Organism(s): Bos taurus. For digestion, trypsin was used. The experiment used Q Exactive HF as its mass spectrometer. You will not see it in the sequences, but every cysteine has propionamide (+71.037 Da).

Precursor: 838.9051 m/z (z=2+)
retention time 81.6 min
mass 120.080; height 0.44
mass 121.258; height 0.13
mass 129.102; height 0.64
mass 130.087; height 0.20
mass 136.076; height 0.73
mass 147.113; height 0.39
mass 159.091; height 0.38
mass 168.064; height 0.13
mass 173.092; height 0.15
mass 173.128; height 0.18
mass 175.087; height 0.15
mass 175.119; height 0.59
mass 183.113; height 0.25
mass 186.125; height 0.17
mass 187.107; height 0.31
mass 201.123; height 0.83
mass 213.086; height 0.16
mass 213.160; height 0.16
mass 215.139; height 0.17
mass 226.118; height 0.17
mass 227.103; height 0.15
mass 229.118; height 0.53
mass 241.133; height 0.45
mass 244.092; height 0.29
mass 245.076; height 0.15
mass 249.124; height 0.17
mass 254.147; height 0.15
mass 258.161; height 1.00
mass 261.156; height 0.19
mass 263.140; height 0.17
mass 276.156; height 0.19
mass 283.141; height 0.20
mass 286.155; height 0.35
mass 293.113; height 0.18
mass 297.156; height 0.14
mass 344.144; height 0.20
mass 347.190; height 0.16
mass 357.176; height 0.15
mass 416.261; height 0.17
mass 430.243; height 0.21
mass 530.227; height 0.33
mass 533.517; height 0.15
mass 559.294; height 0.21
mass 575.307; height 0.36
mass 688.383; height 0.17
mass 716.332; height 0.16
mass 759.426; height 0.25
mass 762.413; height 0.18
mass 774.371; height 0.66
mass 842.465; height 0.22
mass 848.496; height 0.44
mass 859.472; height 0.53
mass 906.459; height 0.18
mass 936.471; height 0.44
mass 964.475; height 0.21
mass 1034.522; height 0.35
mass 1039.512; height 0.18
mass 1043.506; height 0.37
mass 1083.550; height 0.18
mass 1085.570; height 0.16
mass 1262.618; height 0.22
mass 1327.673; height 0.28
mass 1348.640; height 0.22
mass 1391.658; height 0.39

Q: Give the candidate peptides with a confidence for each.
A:
  WVEDIQM(ox)AIDLAEK (90%)

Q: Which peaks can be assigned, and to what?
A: 147.113 y1; 276.156 y2; 347.190 y3; 575.307 y5; 688.383 y6; 759.426 y7; 906.459 y8; 1034.522 y9; 1262.618 y11; 1391.658 y12; 286.155 b2; 530.227 b4; 129.102 y1-H2O; 130.087 y1-NH3; 842.465 y8-CH4SO; 1327.673 y12-CH4SO; 258.161 a2; 344.144 int VED; 357.176 int DIQ; 159.091 imm W

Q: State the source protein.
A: FERM, ARHGEF and pleckstrin domain-containing protein 1 (FARP1, A0ABI0P3S2), residues 867 to 880.